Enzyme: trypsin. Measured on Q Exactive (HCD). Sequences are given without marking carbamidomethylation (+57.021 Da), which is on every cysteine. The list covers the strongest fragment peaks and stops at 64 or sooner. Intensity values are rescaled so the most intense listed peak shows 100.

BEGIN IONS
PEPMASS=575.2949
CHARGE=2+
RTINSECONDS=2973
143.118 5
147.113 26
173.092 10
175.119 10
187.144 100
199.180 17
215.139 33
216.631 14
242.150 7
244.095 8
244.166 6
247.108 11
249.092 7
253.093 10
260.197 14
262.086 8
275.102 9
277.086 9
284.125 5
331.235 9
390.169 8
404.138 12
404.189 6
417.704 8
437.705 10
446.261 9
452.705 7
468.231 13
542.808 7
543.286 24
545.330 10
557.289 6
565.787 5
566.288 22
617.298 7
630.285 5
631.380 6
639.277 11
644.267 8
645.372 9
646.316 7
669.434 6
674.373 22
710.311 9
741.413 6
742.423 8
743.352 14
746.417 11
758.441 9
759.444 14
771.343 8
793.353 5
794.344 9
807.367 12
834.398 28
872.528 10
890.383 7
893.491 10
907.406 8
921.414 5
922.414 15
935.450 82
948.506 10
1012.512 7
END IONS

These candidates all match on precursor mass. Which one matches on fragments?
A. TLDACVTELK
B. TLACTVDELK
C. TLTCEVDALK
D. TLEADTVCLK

Choice C (TLTCEVDALK). b and y ions with a match: 6 for A, 7 for B, 11 for C and 6 for D.

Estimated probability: 0.99
Interpreted peaks: 147.113 (y1 +K), 260.197 (y2 +L), 331.235 (y3 +A), 446.261 (y4 +D), 545.330 (y5 +V), 674.373 (y6 +E), 834.398 (y7 +C), 417.704 (y7^2), 935.450 (y8 +T), 468.231 (y8^2), 215.139 (b2 +TL), 187.144 (a2), 566.288 (parent-H2O^2), 262.086 (int TC)